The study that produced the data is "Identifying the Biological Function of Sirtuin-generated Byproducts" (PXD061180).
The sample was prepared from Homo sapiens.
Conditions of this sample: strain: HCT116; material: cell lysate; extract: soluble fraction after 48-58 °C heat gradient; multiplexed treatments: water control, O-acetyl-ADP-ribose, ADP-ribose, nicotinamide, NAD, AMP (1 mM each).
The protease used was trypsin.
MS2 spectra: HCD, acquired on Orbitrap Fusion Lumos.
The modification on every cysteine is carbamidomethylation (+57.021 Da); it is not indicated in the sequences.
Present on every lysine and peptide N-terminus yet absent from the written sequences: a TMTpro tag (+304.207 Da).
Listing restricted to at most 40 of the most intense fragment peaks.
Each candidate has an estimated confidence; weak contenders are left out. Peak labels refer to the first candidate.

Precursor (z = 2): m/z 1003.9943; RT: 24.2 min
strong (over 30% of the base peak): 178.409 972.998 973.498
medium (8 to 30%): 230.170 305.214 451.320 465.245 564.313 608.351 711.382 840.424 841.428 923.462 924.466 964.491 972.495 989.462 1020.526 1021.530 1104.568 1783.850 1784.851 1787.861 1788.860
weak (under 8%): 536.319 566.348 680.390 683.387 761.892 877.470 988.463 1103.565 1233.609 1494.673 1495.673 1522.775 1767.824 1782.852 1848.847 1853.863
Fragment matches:
- 451.32: y1 +K
- 566.35: y2 +D
- 680.39: y3 +N
- 1020.53: y6 +PNE
- 465.25: b1 +C
- 564.31: b2 +V
- 711.38: b3 +F
- 840.42: b4 +E
- 1103.57: y7-CH4SO
- 923.46: b5-CH4SO
- 536.32: a2
- 683.39: a3
- 305.21: intact tag
ID: CVFEM(+15.99)PNENDK (99%)
PTMs: oxidation on M5
Elemental formula: C73[13C]14H137N17[15N]4O28S2
Calculated monoisotopic mass: 2005.9734 Da
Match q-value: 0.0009
Species: Homo sapiens
Residues whose order the peaks leave open: P6-E8